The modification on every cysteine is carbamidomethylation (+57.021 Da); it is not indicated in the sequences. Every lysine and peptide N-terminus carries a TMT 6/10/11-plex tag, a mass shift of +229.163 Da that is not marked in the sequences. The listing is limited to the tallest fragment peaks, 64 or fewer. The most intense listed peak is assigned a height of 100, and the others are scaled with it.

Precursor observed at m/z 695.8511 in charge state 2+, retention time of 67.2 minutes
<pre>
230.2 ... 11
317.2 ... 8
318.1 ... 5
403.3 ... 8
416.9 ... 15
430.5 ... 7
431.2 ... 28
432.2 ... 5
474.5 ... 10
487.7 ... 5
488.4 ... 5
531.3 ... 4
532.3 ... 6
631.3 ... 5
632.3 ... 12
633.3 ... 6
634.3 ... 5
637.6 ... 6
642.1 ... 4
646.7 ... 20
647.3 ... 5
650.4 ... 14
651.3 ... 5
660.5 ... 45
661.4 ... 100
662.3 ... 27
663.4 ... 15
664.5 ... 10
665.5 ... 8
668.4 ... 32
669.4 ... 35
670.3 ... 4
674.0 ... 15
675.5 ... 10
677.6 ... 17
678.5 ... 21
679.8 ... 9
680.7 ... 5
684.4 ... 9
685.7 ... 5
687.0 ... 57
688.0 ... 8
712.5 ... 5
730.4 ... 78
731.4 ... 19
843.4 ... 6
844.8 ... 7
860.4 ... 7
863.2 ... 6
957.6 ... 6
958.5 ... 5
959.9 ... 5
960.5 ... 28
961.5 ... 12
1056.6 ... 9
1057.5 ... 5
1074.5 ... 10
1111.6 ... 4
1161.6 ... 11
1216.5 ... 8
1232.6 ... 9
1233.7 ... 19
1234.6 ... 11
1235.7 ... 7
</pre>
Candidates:
- SNPSDINVCR: 99%
Modifications: only the fixed ones | Chemical formula: C53[13C]4H96N17[15N]O20S | Calculated mass: 1389.6874 Da | Species: Homo sapiens | Measured neutral mass: 1389.688 Da
Fragment annotation: {"661.4": "y5", "730.4": "b5", "687.0": "precursor-H2O++", "431.2": "b2", "960.5": "y8", "662.3": "y5 iso1", "731.4": "b5 iso1", "961.5": "y8 iso1", "1074.5": "y9", "1056.6": "b8", "1216.5": "b9", "403.3": "a2", "957.6": "b7", "843.4": "b6", "958.5": "b7 iso1", "531.3": "y4-NH3"}

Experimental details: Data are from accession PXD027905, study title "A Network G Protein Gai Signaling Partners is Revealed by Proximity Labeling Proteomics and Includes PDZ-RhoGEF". The sample under study is from Homo sapiens. Enzymatic digestion was performed using trypsin. Instrument: Orbitrap Fusion; fragmentation: CID. The fragment scans are low resolution (about ±0.5 m/z).